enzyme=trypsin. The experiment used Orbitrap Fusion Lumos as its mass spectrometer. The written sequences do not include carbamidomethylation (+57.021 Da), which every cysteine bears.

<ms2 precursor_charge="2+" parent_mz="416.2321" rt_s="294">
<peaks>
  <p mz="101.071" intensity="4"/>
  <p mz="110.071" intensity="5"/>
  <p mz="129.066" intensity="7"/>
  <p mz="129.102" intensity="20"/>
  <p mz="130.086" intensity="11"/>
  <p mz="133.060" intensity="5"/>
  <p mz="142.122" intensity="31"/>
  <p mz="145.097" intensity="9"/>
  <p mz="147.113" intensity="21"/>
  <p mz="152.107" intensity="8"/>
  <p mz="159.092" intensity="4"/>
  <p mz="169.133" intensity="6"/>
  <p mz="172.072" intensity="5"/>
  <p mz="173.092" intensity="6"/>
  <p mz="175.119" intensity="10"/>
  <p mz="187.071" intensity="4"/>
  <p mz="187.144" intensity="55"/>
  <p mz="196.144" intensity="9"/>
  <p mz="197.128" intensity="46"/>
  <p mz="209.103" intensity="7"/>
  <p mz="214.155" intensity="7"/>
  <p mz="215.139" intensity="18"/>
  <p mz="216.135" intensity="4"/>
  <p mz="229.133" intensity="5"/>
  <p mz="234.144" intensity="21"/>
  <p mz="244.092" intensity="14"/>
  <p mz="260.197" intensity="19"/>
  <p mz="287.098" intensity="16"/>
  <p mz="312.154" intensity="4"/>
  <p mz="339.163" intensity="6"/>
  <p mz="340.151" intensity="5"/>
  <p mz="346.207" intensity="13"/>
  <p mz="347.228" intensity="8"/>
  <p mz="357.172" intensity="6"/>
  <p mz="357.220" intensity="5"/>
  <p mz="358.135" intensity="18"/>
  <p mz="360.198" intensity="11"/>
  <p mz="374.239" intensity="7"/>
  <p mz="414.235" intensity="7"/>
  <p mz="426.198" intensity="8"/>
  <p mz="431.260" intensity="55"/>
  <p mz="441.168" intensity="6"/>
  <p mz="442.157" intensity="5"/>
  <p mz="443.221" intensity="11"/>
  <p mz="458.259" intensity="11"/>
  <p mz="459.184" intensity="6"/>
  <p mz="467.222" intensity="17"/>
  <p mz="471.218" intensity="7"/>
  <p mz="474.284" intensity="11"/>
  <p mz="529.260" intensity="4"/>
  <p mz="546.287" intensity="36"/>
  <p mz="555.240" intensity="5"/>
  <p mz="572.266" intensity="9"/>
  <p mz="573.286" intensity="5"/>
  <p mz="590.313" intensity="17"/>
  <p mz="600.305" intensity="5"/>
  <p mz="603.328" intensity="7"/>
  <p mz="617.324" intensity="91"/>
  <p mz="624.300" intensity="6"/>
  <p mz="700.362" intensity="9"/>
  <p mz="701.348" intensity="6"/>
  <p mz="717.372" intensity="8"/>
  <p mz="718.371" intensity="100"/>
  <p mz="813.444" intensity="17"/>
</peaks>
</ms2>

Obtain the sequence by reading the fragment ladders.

The precursor m/z of 416.2321 at charge 2+ translates to a neutral mass of 830.450 Da.

The y series goes from the C-terminus, and its starting value is water plus a proton (19.018):
y1 147.113: +128.095 = K
y2 260.197: +113.084 = L/I
y3 374.239: +114.042 = N
y4 431.260: +57.021 = G
y5 546.287: +115.027 = D
y6 617.324: +71.037 = A
y7 718.371: +101.047 = T
Remainder from the last y ion to MH+: 113.09 = L/I

b ions: N-terminus first, starting mass one proton (1.007):
b2 215.139: +214.132 = a gap that may be L/I + T (this step gives no order)
b? 572.266: +357.127 = a stretch that the mass alone does not identify
From: last b ion; to: whole peptide (MH+ - H2O); difference: 241.18 = a gap that may be K + L/I (this step gives no order)

ITADGNLK is the matched peptide, and its calculated mass is 830.450 Da. These steps cannot tell L from I.

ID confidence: 0.99
Annotation:
ion	m/z
y1-H2O+	129.102
y1-NH3+	130.086
internal-TA-CO	145.097
y1+	147.113
internal-GN	172.072
internal-TA	173.092
internal-AD	187.071
a2+	187.144
b2-H2O+	197.128
b2+	215.139
y4++	216.135
internal-ADG	244.092
y2+	260.197
internal-DGN	287.098
internal-ADGN	358.135
y3+	374.239
y4-NH3+	414.235
y4+	431.260
y5-NH3+	529.260
y5+	546.287
b6-NH3+	555.240
b6+	572.266
y6+	617.324
y7-H2O+	700.362
y7-NH3+	701.348
y7+	718.371